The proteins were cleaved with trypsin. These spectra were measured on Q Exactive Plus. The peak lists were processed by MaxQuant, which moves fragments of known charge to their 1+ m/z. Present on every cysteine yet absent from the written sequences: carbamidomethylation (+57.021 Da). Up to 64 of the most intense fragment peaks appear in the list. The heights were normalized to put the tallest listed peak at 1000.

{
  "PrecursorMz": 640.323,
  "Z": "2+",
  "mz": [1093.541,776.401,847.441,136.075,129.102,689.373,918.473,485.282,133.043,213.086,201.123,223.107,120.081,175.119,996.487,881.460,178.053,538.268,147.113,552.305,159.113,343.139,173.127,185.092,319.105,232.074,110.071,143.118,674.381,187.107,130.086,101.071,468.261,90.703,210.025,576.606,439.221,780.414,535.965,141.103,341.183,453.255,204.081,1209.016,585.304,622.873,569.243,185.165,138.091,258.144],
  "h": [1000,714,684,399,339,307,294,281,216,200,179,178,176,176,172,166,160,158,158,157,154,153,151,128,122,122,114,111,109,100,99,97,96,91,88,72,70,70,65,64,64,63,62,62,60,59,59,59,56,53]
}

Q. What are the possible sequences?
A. VSPDTEVIYEK
Assignment confidence: 99%
Runners-up: none

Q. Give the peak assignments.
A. y1 +K (147.113) | y3 +YE (439.221) | y4 +I (552.305) | y6 +EV (780.414) | y7 +T (881.460) | y8 +D (996.487) | y9 +P (1093.541) | b2 +VS (187.107) | y1-H2O (129.102) | y1-NH3 (130.086) | y2-H2O (258.144) | y9-H2O 2+ (538.268) | a2 (159.113) | imm. Y (136.075)

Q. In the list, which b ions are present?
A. b2.

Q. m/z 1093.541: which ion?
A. That's y9 at m/z 1093.541, in other words the last 9 residues (PDTEVIYEK), charge 1+.

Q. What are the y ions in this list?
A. y1, y3, y4, y6, y7, y8 and y9.